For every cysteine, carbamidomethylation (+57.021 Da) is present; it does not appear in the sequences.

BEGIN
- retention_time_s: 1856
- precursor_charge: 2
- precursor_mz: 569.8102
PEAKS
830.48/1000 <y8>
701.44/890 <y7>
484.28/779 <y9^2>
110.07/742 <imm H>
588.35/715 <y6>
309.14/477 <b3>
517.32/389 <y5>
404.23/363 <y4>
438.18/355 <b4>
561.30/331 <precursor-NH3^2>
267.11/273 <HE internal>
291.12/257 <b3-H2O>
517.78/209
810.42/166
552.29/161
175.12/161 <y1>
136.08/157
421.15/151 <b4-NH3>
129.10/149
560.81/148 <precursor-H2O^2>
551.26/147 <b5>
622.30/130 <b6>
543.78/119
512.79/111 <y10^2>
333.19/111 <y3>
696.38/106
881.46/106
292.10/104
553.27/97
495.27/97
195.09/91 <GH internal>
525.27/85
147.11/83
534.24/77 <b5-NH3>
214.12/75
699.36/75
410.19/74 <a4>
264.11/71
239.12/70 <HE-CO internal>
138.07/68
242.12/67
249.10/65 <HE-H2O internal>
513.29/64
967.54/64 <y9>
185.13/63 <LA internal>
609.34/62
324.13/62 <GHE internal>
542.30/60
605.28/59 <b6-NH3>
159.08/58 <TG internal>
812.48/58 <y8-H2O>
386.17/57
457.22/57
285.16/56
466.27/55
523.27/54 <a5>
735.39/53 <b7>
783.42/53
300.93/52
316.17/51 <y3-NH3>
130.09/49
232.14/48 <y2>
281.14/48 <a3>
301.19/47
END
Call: NGHELAIATGR, 0.99
Modified residues: none; Formula: C47H79N17O16; Precursor error: +14.7 ppm; Measured neutral mass: 1137.606 Da; Residues whose order the peaks leave open: none

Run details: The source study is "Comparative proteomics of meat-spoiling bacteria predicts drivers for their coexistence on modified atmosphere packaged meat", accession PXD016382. Recorded for this sample: material: bacterial cells; medium: meat simulation medium; time: exponential growth phase. Proteins were proteolysed with trypsin. MS2 spectra: HCD, acquired on Q Exactive HF-X.